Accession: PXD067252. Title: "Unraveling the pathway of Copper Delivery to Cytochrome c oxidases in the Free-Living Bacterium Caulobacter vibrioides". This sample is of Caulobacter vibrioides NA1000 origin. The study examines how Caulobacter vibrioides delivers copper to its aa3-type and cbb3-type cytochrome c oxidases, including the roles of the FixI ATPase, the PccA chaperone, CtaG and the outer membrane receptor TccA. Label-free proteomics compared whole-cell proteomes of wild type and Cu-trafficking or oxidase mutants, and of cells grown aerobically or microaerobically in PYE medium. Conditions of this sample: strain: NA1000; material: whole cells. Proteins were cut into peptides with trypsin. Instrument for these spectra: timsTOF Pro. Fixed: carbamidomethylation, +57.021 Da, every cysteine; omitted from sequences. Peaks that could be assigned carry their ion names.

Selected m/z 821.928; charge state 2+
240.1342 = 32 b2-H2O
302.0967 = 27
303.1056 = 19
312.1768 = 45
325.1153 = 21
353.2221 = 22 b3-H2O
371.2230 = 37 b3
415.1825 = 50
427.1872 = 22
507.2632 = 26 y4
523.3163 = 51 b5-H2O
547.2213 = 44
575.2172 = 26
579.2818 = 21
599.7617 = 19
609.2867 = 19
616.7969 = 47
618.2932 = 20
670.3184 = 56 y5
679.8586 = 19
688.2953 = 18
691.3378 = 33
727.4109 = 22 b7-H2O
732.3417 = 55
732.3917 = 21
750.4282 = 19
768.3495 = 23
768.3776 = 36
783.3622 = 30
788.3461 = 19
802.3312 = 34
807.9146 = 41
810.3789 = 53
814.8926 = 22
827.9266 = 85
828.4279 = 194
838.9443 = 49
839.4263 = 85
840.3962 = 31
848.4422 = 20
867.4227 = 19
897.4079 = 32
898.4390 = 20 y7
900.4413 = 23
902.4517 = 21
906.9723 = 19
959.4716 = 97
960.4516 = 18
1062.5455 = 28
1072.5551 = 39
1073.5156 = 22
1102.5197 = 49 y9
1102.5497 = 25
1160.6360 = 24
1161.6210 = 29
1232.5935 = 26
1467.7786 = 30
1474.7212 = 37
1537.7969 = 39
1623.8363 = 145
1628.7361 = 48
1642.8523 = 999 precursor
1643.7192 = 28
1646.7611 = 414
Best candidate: EKLGLGFEVYCTVK (0.90)
PTMs: only the fixed ones
Monoisotopic mass: 1641.8436 Da
Cleavages seen: 5 of 13
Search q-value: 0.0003
Protein match: Lrp-family transcriptional regulator (CCNA_03281, A0A0H3CCW8)
Observed mass: 1641.841 Da
Order not fixed by the main ion series: E1-L3, G4-L5, G6-F7, E8-V9, C11-K14